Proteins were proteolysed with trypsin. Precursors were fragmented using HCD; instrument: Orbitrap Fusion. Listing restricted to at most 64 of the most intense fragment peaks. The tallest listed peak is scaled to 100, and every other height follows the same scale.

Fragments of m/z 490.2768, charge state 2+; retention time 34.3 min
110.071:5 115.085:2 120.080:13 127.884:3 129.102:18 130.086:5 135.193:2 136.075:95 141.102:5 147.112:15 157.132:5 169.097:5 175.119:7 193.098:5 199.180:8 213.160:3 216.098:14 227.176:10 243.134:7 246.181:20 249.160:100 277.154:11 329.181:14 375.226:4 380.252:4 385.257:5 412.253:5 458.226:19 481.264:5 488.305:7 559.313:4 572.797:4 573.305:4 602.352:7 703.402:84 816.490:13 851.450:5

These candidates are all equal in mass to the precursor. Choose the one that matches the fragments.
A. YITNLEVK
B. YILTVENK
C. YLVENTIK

Candidate A.

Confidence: 95%
Fragment annotation:
ion	m/z
y1-H2O	129.102
y1-NH3	130.086
imm Y	136.075
y1	147.112
internal-TN	216.098
internal-LE	243.134
y2	246.181
a2	249.160
b2	277.154
internal-ITN	329.181
y3	375.226
internal-TNLE	458.226
precursor-H2O++	481.264
y4	488.305
y5	602.352
y6	703.402
y7	816.490